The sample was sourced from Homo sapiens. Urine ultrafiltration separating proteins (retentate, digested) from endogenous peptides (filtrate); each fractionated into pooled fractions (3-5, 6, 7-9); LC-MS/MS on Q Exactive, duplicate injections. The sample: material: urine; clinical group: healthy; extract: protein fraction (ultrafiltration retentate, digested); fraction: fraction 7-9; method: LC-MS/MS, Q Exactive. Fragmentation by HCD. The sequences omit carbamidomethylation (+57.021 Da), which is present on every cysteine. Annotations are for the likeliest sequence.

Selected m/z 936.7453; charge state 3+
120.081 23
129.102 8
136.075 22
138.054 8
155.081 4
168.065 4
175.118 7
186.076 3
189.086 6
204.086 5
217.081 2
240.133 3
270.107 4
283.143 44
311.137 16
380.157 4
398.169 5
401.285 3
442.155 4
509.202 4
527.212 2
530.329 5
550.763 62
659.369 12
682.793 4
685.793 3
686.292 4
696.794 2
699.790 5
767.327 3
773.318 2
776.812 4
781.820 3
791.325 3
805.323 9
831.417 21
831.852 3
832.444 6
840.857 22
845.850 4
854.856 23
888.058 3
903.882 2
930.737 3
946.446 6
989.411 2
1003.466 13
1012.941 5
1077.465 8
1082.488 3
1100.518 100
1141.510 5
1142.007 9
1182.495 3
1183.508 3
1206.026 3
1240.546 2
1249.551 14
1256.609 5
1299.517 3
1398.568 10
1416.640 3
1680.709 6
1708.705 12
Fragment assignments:
- y10, 1100.518
- y10++, 550.763
- a2, 283.143
- imm(F), 120.081
- b13++, 854.856
- imm(Y), 136.075
- y7, 831.417
- b2, 311.137
- y21++, 1249.551
- y9, 1003.466
- y5, 659.369
- b13, 1708.705
- b12++, 805.323
- y19++ iso1, 1142.007
- y18++, 1077.465
- y1, 175.118
- y8, 946.446
- SE-CO internal, 189.086
- a13, 1680.709
- y19++, 1141.510
- y17++, 1012.941
- y12, 1256.609
- y4, 530.329
- b3, 398.169
- PGD internal, 270.107
- PGDGD internal, 442.155
- b13-H2O++, 845.850
- b11++, 776.812
- b4-H2O, 509.202
- PG internal, 155.081
- b3-H2O, 380.157
- b6-NH3, 767.327
- y3, 401.285
- y20++, 1206.026
- y13, 1416.640
- precursor-H2O+++, 930.737
- b10++, 696.794
- b16++, 989.411
- y21-H2O++, 1240.546
- SE internal, 217.081
- b4, 527.212
Likeliest peptide: FYSEKECREYCGVPGDGDEELLR - 0.99
Precursor error: -0.9 ppm
Explained intensity: 81%
Bond coverage: 16 of 22
Order not fixed by the main ion series: F1-Y2, C7-Y10, G17-D18